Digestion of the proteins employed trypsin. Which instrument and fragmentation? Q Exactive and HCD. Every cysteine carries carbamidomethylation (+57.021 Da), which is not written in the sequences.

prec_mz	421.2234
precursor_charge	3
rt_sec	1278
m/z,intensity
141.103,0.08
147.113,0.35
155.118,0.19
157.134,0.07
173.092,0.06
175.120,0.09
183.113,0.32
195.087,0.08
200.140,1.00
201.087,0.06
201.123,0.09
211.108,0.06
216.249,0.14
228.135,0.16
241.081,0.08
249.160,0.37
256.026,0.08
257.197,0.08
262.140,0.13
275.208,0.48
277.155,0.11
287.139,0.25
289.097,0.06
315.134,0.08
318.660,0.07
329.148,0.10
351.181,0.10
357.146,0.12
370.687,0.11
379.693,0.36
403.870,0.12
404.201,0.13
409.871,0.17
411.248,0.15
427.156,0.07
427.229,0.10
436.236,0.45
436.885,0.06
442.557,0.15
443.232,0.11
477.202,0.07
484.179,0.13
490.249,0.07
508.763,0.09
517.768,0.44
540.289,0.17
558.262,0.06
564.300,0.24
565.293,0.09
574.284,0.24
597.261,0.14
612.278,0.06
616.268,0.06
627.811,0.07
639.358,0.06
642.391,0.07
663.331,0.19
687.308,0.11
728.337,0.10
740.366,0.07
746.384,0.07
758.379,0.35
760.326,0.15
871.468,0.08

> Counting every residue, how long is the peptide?
11 residues.

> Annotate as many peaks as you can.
{"147.113": "y1 +K", "275.208": "y2 +K", "564.300": "y5 +SSD", "351.181": "y6²⁺ +H", "758.379": "y7 +G", "379.693": "y7²⁺", "871.468": "y8 +L", "436.236": "y8²⁺", "517.768": "y9²⁺ +Y", "228.135": "b2 +NL", "257.197": "y2-H2O", "740.366": "y7-H2O", "370.687": "y7-H2O²⁺", "427.229": "y8-H2O²⁺", "508.763": "y9-H2O²⁺", "211.108": "b2-NH3", "200.140": "a2", "195.087": "internal-GH", "249.160": "internal-LY-CO", "277.155": "internal-LY", "427.156": "internal-HSSD"}

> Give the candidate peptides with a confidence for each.
1. NLYLGHSSDKK (0.99)